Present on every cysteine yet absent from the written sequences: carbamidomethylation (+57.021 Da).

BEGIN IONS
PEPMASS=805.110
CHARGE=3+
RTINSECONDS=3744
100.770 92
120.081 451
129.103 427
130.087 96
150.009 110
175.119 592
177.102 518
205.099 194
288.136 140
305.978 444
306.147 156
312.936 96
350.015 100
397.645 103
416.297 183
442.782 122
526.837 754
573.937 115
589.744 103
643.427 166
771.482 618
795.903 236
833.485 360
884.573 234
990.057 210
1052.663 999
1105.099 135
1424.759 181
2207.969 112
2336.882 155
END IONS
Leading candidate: GFTEALEKLENEPAIQQVLKR (confident)
Mods: none
Formula: C107H177N29O34
Matched intensity: 73%
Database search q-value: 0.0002
Protein: Peroxisomal acyl-coenzyme A oxidase 2 (ACOX2, Q99424)
Position in protein: 554-574
Species: Homo sapiens
Neutral mass: 2412.308 Da
Assignments: 1052.66 y9 | 526.84 y9^2 | 771.48 y6 | 175.12 y1 | 177.10 a2 | 120.08 imm(F) | 833.49 y14^2 | 884.57 y7 | 990.06 y17^2 | 205.10 b2 | 416.30 y3 | 1424.76 y12 | 643.43 y5 | 306.15 b3 | 288.14 b3-18 | 1105.10 y19^2 | 442.78 y7^2

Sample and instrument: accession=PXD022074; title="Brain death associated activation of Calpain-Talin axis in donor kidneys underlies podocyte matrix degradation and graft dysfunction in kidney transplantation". Taxonomy: Homo sapiens. The sample: run type: fraction series; material: kidney cortex biopsy, pooled; fraction: gel slice 11. Protein cleavage by trypsin. Measured on Q Exactive HF.